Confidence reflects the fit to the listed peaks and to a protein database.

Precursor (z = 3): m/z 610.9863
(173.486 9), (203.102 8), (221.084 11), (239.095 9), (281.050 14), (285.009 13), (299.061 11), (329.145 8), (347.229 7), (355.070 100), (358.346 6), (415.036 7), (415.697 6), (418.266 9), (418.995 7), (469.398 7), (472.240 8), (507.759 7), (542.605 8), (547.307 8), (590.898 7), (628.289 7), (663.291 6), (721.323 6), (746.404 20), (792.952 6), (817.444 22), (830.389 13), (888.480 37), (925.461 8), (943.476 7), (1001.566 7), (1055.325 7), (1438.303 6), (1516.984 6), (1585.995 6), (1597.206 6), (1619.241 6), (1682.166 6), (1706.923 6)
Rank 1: TTELEQQIAAAQEAVTK - 99%
Chemical formula: C77H131N21O30; Calculated monoisotopic mass: 1829.9371 Da; Matched intensity: 33%; Precursor neutral mass: 1829.937 Da; Residues whose order the peaks leave open: E3-Q7, A11-Q12, V15-K17
Assigned peaks: 888.480: y9, 817.444: y8, 746.404: y7, 830.389: b7, 418.266: y4, 329.145: internal AQE, 203.102: b2, 925.461: b8-H2O, 547.307: y5, 943.476: b8, 347.229: y3, 1001.566: y10

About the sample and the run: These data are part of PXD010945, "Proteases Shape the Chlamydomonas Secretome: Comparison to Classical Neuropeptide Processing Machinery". The sample under study is from Chlamydomonas reinhardtii. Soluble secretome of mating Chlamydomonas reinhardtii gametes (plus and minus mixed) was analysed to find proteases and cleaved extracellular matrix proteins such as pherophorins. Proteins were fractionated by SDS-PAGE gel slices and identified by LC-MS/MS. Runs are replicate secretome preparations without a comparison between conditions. Experimental condition: material: soluble secretome of mating gametes; extract: SDS-PAGE gel slice, tryptic digest. Cleaved with trypsin. What were the spectra measured on? Orbitrap Fusion.